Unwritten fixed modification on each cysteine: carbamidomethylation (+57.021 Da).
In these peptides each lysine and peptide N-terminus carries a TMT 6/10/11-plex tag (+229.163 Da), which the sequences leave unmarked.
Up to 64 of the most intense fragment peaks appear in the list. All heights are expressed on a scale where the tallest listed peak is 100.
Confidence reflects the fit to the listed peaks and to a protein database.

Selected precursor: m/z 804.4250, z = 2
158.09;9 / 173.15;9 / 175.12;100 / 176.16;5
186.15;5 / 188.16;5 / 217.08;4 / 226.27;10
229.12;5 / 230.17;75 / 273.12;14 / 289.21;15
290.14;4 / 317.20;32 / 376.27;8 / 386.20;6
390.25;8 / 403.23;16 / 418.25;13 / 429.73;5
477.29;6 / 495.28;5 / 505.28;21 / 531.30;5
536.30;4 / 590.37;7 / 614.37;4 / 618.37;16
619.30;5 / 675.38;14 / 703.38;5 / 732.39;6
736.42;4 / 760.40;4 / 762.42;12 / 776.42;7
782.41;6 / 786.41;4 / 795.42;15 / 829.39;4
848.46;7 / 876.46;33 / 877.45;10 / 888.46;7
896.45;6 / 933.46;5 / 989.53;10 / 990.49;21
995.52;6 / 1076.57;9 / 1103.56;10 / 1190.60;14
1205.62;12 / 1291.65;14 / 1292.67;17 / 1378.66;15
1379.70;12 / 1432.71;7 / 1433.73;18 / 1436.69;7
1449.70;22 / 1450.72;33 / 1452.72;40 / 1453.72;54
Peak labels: 158.09 [y1-NH3]; 175.12 [y1]; 217.08 [int. SE]; 229.12 [int. LD]; 230.17 [whole tag]; 273.12 [y2-NH3]; 289.21 [a1]; 290.14 [y2]; 317.20 [b1]; 386.20 [y3-NH3]; 390.25 [a2]; 403.23 [y3]; 418.25 [b2]; 477.29 [a3]; 505.28 [b3]; 590.37 [a4]; 618.37 [b4]; 619.30 [y5]; 675.38 [b5]; 732.39 [y6]; 762.42 [b6]; 795.42 [parent-H2O 2+]; 829.39 [y7-NH3]; 848.46 [a7]; 876.46 [b7]; 933.46 [y8]; 989.53 [b8]; 990.49 [y9]; 1076.57 [b9]; 1103.56 [y10]; 1190.60 [y11]; 1205.62 [b10]; 1291.65 [y12]; 1433.73 [b12]
Likeliest peptide: STSLGSNLSELDR, 99%
Intensity explained: 63%; Cleavages seen: 12 of 12; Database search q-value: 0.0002; Source protein: Paxillin (PXN, P49023); Location: 135-147; Precursor neutral mass: 1606.835 Da; Order not shown by the fragments: none

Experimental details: This sample is of Homo sapiens origin. Conditions of this sample: strain: SaOS-2; material: osteosarcoma cells; tmt mix: MST4 overexpression and empty vector control, three replicates each. Cleaved with trypsin. Data were collected with HCD fragmentation on Orbitrap Fusion.